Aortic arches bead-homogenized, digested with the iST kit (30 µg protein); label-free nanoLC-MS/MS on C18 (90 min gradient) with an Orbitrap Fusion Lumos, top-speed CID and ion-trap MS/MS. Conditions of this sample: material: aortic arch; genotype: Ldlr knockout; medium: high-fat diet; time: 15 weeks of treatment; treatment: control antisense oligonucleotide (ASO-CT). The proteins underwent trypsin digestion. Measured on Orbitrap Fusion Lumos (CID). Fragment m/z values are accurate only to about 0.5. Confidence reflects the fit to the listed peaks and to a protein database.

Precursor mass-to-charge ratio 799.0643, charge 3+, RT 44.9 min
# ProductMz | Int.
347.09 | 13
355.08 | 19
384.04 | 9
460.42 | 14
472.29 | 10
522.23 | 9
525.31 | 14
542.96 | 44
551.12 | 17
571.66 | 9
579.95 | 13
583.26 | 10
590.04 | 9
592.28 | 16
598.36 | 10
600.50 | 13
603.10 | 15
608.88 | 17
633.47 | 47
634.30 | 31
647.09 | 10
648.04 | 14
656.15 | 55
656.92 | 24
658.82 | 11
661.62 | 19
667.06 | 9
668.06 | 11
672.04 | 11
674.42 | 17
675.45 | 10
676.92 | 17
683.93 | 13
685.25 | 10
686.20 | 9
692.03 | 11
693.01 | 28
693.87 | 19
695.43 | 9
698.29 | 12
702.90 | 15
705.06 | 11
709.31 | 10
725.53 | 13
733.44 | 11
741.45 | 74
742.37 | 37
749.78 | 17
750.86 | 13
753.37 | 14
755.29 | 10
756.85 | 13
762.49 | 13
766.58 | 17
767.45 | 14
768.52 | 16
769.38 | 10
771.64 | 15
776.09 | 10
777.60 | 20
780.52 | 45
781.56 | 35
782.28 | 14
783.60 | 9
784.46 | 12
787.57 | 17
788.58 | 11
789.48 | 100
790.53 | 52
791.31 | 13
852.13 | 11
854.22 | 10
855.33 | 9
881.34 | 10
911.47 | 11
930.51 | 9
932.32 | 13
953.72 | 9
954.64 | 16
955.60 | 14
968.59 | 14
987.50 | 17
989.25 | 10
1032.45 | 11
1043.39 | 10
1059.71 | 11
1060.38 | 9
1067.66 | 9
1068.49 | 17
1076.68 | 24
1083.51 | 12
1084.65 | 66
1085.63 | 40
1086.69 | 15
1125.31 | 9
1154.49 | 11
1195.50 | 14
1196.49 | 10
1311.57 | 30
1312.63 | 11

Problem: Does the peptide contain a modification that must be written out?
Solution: No, nothing to report.

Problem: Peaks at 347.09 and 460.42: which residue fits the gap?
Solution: Difference 113.33, in line with leucine or isoleucine (L/I) (residue mass 113.08).

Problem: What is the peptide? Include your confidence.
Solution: DKEDDGGHSLEQPGQQTLISLK, 99%

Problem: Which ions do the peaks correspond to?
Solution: 347.09 y3, 460.42 y4, 542.96 y10(2+), 592.28 b11(2+), 603.10 b5, 656.15 b12(2+), 674.42 y6, 675.45 y6 isotope, 705.06 b13(2+), 733.44 b14(2+), 771.64 y14(2+), 854.22 b8, 930.51 y8, 954.64 y18(2+), 968.59 b18(2+), 987.50 y9, 1068.49 b20(2+), 1076.68 y20(2+), 1084.65 y10, 1085.63 y10 isotope, 1125.31 b21(2+), 1311.57 b12, 1312.63 b12 isotope